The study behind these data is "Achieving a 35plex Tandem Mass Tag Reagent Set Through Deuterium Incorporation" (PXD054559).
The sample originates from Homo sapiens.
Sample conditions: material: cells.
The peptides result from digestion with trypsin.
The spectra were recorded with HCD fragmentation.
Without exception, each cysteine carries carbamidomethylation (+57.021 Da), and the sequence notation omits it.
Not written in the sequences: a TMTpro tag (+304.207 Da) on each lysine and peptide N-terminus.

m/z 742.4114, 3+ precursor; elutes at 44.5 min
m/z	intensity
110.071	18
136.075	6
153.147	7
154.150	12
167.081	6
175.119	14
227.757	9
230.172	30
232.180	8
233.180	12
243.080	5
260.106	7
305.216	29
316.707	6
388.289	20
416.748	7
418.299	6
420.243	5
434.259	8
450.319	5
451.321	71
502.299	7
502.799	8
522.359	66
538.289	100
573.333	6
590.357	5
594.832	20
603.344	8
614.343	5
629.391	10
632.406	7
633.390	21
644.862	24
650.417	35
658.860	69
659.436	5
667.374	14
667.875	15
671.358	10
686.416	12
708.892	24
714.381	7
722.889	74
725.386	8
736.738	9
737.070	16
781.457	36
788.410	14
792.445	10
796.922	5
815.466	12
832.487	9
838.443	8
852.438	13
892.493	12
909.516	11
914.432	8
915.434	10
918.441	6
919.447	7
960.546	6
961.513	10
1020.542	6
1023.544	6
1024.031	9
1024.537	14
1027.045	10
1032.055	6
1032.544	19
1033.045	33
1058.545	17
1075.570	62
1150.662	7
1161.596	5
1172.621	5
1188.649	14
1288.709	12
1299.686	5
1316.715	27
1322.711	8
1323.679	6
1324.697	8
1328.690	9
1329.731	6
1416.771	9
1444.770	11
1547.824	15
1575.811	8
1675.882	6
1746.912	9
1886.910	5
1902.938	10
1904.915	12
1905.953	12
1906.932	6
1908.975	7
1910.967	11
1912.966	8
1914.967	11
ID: ERLEQDLQQMQAK
ID confidence: almost certain, 99%
Not ruled out: none in contention
Modifications: only the fixed ones
Formula: C82[13C]14H163N23[15N]4O30S
Monoisotopic mass: 2224.2131 Da
Precursor error: -0.3 ppm
Cleavages seen: 11 of 12
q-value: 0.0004
Observed mass: 2224.212 Da
Order not shown by the fragments: L3-E4
Fragment assignments: 260.106 [int(QM)] | 305.216 [whole tag] | 416.748 [b4^2] | 434.259 [b1] | 451.321 [y1] | 522.359 [y2] | 538.289 [b6^2] | 573.333 [b2-17] | 590.357 [b2] | 594.832 [b7^2] | 632.406 [y3-18] | 633.390 [y3-17] | 650.417 [y3] | 658.860 [b8^2] | 686.416 [b3-17] | 714.381 [b9-17^2] | 722.889 [b9^2] | 736.738 [precursor-17^3] | 737.070 [precursor-17^3 isotope] | 781.457 [y4] | 788.410 [b10^2] | 815.466 [b4-17] | 832.487 [b4] | 852.438 [b11^2] | 892.493 [y5-17] | 909.516 [y5] | 960.546 [b5] | 1020.542 [y6-17] | 1058.545 [b6-17] | 1075.570 [b6] | 1150.662 [y7] | 1188.649 [b7] | 1299.686 [b8-17] | 1316.715 [b8] | 1416.771 [a9] | 1444.770 [b9] | 1547.824 [a10] | 1575.811 [b10]